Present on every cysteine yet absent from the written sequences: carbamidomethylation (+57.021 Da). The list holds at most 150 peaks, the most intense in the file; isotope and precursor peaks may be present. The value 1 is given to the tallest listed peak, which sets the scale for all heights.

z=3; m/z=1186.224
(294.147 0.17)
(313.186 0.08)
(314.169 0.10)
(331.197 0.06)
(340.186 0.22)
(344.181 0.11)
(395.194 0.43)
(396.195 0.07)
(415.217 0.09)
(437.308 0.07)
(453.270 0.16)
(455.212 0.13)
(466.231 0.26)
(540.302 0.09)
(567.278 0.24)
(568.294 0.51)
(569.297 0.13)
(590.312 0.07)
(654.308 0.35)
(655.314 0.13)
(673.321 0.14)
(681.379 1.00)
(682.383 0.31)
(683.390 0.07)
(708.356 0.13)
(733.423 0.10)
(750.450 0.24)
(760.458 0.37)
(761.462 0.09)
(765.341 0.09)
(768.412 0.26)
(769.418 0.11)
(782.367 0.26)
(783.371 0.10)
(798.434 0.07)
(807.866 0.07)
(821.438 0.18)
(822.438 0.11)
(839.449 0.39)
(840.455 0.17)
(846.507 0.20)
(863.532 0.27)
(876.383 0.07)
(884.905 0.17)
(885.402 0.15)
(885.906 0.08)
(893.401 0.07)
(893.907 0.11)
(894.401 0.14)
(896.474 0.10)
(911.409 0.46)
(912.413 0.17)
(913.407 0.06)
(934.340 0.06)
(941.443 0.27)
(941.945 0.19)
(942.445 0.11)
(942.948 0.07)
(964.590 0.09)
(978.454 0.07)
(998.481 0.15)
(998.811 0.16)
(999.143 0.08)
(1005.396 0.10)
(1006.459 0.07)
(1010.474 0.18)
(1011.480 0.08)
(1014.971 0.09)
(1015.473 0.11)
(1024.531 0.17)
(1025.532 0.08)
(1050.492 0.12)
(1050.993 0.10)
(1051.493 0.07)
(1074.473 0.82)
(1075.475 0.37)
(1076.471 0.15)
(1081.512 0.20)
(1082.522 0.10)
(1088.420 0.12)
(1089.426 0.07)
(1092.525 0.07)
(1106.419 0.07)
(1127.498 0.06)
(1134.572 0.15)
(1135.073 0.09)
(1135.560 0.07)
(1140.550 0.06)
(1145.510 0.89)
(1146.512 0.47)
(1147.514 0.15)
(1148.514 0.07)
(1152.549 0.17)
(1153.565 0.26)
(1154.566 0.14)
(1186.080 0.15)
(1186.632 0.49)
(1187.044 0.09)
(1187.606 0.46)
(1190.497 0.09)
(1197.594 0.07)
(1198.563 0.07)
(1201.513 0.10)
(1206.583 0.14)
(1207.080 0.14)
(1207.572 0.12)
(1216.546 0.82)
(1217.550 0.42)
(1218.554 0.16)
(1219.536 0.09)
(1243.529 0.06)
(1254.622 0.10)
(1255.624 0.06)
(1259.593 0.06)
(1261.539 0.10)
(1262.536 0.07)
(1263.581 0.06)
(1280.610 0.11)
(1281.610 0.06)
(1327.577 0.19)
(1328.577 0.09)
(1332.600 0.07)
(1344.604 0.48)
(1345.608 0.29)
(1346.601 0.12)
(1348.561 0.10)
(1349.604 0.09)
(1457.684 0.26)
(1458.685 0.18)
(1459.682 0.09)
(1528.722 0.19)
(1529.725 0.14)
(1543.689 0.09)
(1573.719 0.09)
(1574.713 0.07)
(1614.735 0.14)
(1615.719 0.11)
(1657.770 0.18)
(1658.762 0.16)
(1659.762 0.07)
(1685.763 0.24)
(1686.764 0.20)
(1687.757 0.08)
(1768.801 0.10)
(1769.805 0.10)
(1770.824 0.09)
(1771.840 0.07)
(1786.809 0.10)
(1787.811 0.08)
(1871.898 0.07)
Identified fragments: 294.15 = y2 | 313.19 = ALQ internal | 314.17 = LEA internal | 331.20 = y3-CH4SO | 340.19 = PEL internal | 344.18 = TLE internal | 395.19 = y3 | 396.20 = y3 iso1 | 415.22 = ATLE internal | 453.27 = PELL internal | 455.21 = b4 | 466.23 = y4 | 540.30 = a5 | 567.28 = y5 | 568.29 = b5 | 569.30 = b5 iso1 | 590.31 = y6-CH4SO | 654.31 = y6 | 655.31 = y6 iso1 | 681.38 = b6 | 682.38 = b6 iso1 | 683.39 = b6 iso2 | 765.34 = y7-NH3 | 768.41 = b7 | 769.42 = b7 iso1 | 782.37 = y7 | 783.37 = y7 iso1 | 821.44 = b8-H2O | 822.44 = b8-H2O iso1 | 839.45 = b8 | 840.46 = b8 iso1 | 893.40 = y8-H2O | 896.47 = b9 | 911.41 = y8 | 912.41 = y8 iso1 | 998.48 = y19-H2O 2+ | 1010.47 = y9-CH4SO | 1011.48 = y9-CH4SO iso1 | 1024.53 = b10 | 1025.53 = b10 iso1 | 1074.47 = y9 | 1075.48 = y9 iso1 | 1076.47 = y9 iso2 | 1081.51 = y10-CH4SO | 1082.52 = y10-CH4SO iso1 | 1127.50 = y10-H2O | 1135.56 = b11-H2O | 1145.51 = y10 | 1146.51 = y10 iso1 | 1147.51 = y10 iso2 | 1148.51 = y10 iso3 | 1152.55 = y11-CH4SO | 1153.57 = b11 | 1154.57 = b11 iso1 | 1216.55 = y11 | 1217.55 = y11 iso1 | 1218.55 = y11 iso2 | 1254.62 = b12 | 1255.62 = b12 iso1 | 1280.61 = y12-CH4SO | 1281.61 = y12-CH4SO iso1 | 1327.58 = y12-NH3 | 1328.58 = y12-NH3 iso1 | 1344.60 = y12 | 1345.61 = y12 iso1 | 1346.60 = y12 iso2 | 1457.68 = y13 | 1458.69 = y13 iso1 | 1459.68 = y13 iso2 | 1528.72 = y14 | 1529.73 = y14 iso1 | 1543.69 = b14 | 1614.74 = b15 | 1657.77 = y15 | 1658.76 = y15 iso1 | 1659.76 = y15 iso2 | 1685.76 = b16 | 1686.76 = b16 iso1 | 1687.76 = b16 iso2 | 1768.80 = b17-H2O | 1769.81 = b17-H2O iso1 | 1786.81 = b17 | 1787.81 = b17 iso1 | 1871.90 = y17
Assignment: LDPELLSAGQETCEAATLEALQAAYEQSTATM[+15.9949]K [almost certain, 99%]
Chemical formula: C149H242N38O58S2
Matched intensity: 68%
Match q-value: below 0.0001

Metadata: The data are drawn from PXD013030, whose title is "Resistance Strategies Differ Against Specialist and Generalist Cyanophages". Conditions of this sample: organism: Synechococcus; treatment: cyanophage infection. Digested with trypsin. Acquisition: HCD on Q Exactive.